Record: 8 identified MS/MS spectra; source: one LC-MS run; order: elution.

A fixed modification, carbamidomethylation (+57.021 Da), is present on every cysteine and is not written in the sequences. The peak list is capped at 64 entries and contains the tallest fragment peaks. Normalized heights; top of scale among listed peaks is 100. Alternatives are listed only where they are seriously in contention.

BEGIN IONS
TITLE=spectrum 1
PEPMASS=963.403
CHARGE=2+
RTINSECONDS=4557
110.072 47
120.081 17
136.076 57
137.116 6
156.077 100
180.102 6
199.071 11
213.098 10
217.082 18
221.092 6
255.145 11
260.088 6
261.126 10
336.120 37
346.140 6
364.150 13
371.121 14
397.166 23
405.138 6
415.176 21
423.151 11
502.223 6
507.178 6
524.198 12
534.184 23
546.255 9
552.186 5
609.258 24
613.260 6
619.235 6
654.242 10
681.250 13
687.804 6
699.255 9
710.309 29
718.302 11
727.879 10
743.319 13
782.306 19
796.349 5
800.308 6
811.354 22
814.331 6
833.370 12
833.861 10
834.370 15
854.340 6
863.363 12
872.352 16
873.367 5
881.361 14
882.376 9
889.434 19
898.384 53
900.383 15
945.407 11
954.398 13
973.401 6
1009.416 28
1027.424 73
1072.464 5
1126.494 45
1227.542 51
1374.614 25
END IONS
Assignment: YGDSEFTVQ(deam)STTGHCVH (confidence 99%)
Mods: deamidation on Q9
Intensity explained: 77%
Order taken from the database: Y1-G2, G13-H14
Fragment annotation:
imm(H) 110.072
imm(F) 120.081
imm(Y) 136.076
y1 156.077
int. SE-H2O 199.071
int. SE 217.082
b2 221.092
y2 255.145
int. GDS 260.088
b3 336.120
int. SEF-H2O 346.140
int. SEF 364.150
y3-H2O 397.166
b4-H2O 405.138
y3 415.176
b4 423.151
a5 524.198
b5-H2O 534.184
b5 552.186
y5 609.258
b6-H2O 681.250
y12^2 687.804
b6 699.255
y6 710.309
y13-H2O^2 743.319
b7-H2O 782.306
b7 800.308
y7 811.354
y16-NH3^2 873.367
b8-H2O 881.361
y8 898.384
precursor-H2O^2 954.398
y9-H2O 1009.416
y9 1027.424
y10 1126.494
y11 1227.542
y12 1374.614

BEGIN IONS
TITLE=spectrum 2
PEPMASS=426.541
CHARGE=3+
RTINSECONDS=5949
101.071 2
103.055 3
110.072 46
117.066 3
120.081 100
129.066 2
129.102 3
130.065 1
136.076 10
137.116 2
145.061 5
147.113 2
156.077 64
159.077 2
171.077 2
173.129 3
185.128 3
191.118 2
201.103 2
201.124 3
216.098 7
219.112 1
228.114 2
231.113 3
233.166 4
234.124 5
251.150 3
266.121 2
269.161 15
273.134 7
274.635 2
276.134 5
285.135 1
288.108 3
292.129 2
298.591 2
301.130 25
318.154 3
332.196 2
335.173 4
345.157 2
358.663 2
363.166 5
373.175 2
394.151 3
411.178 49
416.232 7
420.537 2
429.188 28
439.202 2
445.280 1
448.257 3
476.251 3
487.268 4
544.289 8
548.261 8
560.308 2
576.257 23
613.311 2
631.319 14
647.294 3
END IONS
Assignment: HYQFASGAFLH (confidence 99%)
Mods: none
Intensity explained: 86%
Order taken from the database: H1-Y2
Fragment annotation:
imm(Q) 101.071
imm(H) 110.072
int. SG-CO 117.066
imm(F) 120.081
int. GA 129.066
imm(Y) 136.076
int. SG 145.061
y1 156.077
int. AS 159.077
int. FA-CO 191.118
int. ASG 216.098
int. FA 219.112
y2-H2O 251.150
y2 269.161
a2 273.134
int. QF 276.134
int. YQ 292.129
b2 301.130
int. AFL 332.196
b6-H2O^2 358.663
int. FASG 363.166
b3-H2O 411.178
y3 416.232
precursor-H2O^3 420.537
b3 429.188
y4 487.268
y5 544.289
a4 548.261
b4 576.257
y6-H2O 613.311
y6 631.319
b5 647.294

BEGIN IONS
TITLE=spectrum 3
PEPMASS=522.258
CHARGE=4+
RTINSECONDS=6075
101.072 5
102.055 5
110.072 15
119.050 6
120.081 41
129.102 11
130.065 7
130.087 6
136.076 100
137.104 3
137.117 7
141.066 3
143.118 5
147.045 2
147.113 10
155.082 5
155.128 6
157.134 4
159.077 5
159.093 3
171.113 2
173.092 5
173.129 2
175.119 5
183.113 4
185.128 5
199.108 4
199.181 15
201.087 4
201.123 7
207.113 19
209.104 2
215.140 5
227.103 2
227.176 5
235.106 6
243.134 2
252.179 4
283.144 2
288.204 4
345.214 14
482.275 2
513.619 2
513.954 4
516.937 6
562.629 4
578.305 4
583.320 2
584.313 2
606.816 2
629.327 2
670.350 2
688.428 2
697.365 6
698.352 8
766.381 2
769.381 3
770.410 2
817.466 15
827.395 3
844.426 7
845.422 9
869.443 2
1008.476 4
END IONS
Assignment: YADTVRPEFYFNTHPTK (confidence 90%)
Mods: none
Intensity explained: 58%
Order taken from the database: Y1-A2, D3-Y10, P15-T16
Fragment annotation:
imm(E) 102.055
imm(H) 110.072
imm(F) 120.081
y1-H2O 129.102
y1-NH3 130.087
imm(Y) 136.076
y1 147.113
int. PT-CO 171.113
int. TV-CO 173.129
int. TV-H2O 183.113
int. PT 199.108
int. TV 201.123
a2 207.113
int. PE 227.103
b2 235.106
y3 345.214
y4 482.275
y5 583.320
y6 697.365
y7-NH3 827.395
y7 844.426

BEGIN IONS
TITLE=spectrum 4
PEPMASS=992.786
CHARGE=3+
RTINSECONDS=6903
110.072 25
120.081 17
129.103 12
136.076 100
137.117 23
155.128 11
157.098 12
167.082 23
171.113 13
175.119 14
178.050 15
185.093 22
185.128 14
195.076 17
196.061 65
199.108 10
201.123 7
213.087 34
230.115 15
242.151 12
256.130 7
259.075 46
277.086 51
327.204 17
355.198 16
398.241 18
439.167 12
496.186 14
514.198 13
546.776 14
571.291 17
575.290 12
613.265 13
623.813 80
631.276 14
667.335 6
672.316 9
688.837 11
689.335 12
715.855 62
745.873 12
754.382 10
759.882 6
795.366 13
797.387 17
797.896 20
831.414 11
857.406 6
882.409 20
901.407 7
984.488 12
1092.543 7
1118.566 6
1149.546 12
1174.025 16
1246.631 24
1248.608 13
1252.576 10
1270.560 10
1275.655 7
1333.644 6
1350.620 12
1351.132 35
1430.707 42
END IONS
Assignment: EM(ox)PTGVSSQAESYYPSPGPISSGLSHHAS (confidence 90%)
Mods: oxidation on M2
Intensity explained: 63%
Order taken from the database: E1-M2, P3-V6, S7-Y13, P19-I20, S22-S29
Fragment annotation:
imm(H) 110.072
int. GV-CO 129.103
imm(Y) 136.076
int. GV 157.098
int. PS-H2O 167.082
int. GL 171.113
int. PS 185.093
int. PT 199.108
int. IS 201.123
b2-CH4SO 213.087
int. PTG 256.130
b2-H2O 259.075
b2 277.086
int. PTGV 355.198
b5-H2O 514.198
y11^2 546.776
y12^2 575.290
b6-H2O 613.265
y13^2 623.813
b6 631.276
y14^2 667.335
y15^2 715.855
y8 795.366
y16^2 797.387
y16^2 13C 797.896
y9 882.409
y11 1092.543
y13 1246.631
y14 1333.644
y27^2 1350.620
y27^2 13C 1351.132
y15 1430.707

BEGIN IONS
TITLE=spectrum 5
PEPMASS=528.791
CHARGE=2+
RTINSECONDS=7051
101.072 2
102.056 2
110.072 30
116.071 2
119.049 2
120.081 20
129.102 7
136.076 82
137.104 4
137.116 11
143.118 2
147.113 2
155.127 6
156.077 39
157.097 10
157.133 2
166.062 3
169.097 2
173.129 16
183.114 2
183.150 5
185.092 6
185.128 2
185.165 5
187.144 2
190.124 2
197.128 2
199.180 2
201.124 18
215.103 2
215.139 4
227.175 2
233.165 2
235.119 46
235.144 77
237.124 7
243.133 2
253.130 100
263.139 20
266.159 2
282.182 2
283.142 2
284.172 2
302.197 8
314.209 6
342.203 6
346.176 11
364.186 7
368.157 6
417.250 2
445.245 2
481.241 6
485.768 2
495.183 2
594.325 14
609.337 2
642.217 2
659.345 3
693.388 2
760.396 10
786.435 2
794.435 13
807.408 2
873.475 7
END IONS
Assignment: YVTVLLDPH (confidence 99%)
Mods: none
Intensity explained: 76%
Order taken from the database: Y1-V2
Fragment annotation:
imm(H) 110.072
imm(Y) 136.076
y1 156.077
int. VT-CO 173.129
int. VT-H2O 183.114
int. LL-CO 199.180
int. VT 201.124
int. LL 227.175
y2-H2O 235.119
a2 235.144
y2 253.130
b2 263.139
int. TVL 314.209
int. LLD 342.203
b3-H2O 346.176
b3 364.186
y3 368.157
b4-H2O 445.245
y4 481.241
y5 594.325
y6 693.388
b7-H2O 786.435
y7 794.435

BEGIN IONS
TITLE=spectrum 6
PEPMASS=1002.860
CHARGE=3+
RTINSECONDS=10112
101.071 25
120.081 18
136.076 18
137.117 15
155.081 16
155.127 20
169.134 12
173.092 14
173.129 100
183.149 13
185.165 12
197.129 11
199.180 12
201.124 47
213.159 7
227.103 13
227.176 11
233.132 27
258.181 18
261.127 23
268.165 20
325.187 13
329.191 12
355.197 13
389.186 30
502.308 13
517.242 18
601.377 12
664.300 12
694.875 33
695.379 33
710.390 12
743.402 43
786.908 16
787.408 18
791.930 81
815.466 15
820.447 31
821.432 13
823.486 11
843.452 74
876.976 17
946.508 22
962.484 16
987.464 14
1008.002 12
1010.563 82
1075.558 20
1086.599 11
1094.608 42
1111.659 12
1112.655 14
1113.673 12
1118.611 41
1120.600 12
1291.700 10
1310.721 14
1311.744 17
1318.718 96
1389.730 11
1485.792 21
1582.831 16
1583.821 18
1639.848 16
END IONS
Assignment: M(ox)LQQSTNPAPGILGPPPPSFHLGGPAVGPR (confidence 90%)
Mods: oxidation on M1
Intensity explained: 44%
Order taken from the database: M1-L2, S5-N7, P8-A9, P10-I12, P18-H21, G23-V27, G28-R30
Fragment annotation:
imm(Q) 101.071
imm(F) 120.081
b2-CH4SO 197.129
a2 233.132
b2 261.127
int. PGI 268.165
b3-CH4SO 325.187
y3 329.191
b3 389.186
b4 517.242
y14^2 694.875
y14^2 13C 695.379
y8 710.390
y15^2 743.402
y16^2 791.930
y17^2 820.447
y9 823.486
y18^2 876.976
b9 987.464
y21^2 1010.563
y23^2 1094.608
y13 1291.700
y15 1485.792
y16 1582.831
y17 1639.848

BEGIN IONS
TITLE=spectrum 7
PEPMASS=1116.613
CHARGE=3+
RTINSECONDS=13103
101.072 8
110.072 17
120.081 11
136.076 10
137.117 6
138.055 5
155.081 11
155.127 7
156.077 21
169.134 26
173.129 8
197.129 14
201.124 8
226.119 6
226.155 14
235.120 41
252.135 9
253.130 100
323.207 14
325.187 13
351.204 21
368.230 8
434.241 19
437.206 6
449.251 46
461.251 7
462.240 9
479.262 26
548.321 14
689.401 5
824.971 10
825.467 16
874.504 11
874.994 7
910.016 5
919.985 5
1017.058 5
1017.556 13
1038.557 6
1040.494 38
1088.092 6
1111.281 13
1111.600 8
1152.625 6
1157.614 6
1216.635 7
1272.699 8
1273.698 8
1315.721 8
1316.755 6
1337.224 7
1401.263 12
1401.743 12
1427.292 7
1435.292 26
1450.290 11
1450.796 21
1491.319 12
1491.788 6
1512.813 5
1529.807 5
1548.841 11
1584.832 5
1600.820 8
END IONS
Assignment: PGPVQPLTVQGLQPVHVAQEVQQLQQVPVPH (confidence 99%)
Mods: none
Intensity explained: 73%
Order taken from the database: P1-G2, P6-L7, T8-Q10, G11-Q13, P14-H16, Q22-Q26, P28-V29
Fragment annotation:
imm(Q) 101.072
imm(H) 110.072
b2 155.081
y1 156.077
int. PV-CO 169.134
int. TV-CO 173.129
int. PV 197.129
int. TV 201.124
int. QP 226.119
y2-H2O 235.120
b3 252.135
y2 253.130
a4 323.207
int. PVQ 325.187
b4 351.204
y4 449.251
b5-H2O 461.251
b5-NH3 462.240
b5 479.262
y5 548.321
b7 689.401
b16^2 824.971
b16^2 13C 825.467
b17^2 874.504
b18^2 910.016
y18^2 1017.058
b10 1017.556
b20^2 1038.557
b21^2 1088.092
y21-NH3^2 1157.614
y11 1272.699
y11 13C 1273.698
b13 1315.721
y12 1401.743
y26^2 1435.292
b27^2 1450.290
b27^2 13C 1450.796
y13 1529.807
y28^2 1548.841
y14 1600.820

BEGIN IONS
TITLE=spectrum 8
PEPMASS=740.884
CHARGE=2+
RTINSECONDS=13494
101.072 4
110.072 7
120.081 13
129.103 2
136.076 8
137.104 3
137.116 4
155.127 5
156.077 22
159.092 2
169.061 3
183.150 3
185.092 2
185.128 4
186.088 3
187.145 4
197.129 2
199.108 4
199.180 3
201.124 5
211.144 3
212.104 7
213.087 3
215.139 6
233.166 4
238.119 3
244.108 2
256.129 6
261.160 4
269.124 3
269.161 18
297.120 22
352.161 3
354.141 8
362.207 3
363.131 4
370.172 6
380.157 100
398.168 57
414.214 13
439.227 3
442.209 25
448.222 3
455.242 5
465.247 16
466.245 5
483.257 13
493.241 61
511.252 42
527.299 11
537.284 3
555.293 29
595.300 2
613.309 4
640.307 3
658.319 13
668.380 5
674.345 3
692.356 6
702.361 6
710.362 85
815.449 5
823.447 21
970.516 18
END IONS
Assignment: (pyro)-QGQTLFIPTGWIH (confidence 99%)
Mods: cyclisation to pyroglutamate on the N-terminus
Intensity explained: 82%
Order taken from the database: Q1-G2, T9-G10
Fragment annotation:
imm(Q) 101.072
imm(H) 110.072
imm(F) 120.081
y1 156.077
imm(W) 159.092
b2 169.061
int. IP-CO 183.150
int. GQ 186.088
int. TL-CO 187.145
int. TL-H2O 197.129
int. PT 199.108
int. IP 211.144
int. TL 215.139
int. LF-CO 233.166
int. PTG-H2O 238.119
int. GW 244.108
int. PTG 256.129
int. LF 261.160
a3 269.124
y2 269.161
b3 297.120
int. TLF 362.207
a4 370.172
b4-H2O 380.157
b4 398.168
int. PTGW 442.209
y3 455.242
a5 483.257
b5-H2O 493.241
b5 511.252
int. PTGWI 555.293
y5-H2O 595.300
y5 613.309
b6-H2O 640.307
b6 658.319
y6-H2O 692.356
y6 710.362
y7 823.447
y8 970.516

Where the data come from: Organism: Homo sapiens. Recorded for this sample: material: formalin-fixed paraffin-embedded tumor tissue; clinical group: diffuse large B-cell lymphoma; mixed: patient tumor and super-SILAC cell line standard; extract: tryptic peptides, strong anion exchange fractionation. Fragmentation type: HCD.